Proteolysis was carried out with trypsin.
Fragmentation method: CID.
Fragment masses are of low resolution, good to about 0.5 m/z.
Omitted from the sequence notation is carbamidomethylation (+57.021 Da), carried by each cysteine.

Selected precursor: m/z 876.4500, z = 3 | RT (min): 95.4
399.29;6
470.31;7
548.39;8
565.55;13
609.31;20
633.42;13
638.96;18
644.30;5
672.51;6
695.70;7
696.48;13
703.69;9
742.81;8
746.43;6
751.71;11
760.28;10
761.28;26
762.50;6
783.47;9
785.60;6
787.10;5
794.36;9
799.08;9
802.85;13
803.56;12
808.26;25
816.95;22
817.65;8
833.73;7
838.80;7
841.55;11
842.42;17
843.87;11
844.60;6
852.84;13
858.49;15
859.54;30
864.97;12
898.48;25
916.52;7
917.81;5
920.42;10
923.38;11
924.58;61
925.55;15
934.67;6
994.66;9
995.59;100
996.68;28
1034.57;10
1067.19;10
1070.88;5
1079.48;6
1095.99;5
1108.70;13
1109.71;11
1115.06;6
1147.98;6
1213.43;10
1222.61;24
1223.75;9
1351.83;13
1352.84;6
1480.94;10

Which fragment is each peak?
y8 (995.59), y7 (924.58), y8+i (996.68), y6 (761.28), b8 (898.48), y10 (1222.61), b14^2 (816.95), b5 (609.31), b11^2 (638.96), y7+i (925.55), y5 (633.42), b6 (696.48), y11 (1351.83), b15^2 or y21^3 (852.84), y9 (1108.70), y15^2 (923.38), b13-H2O^2 (751.71), y9+i (1109.71), b21-H2O^2 (1213.43), b9 (1034.57), y12 (1480.94), b13^2 (760.28), b12^2 (703.69), y10+i (1223.75), b7 (783.47), y4 (470.31), y11+i (1352.84), b18^2 (1079.48), b19^2 (1115.06), y3 (399.29)

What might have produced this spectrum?
AR[+10.0083]EELSSDK[+8.0142]LEENIAYQYATIR[+10.0083] (confidence 99%)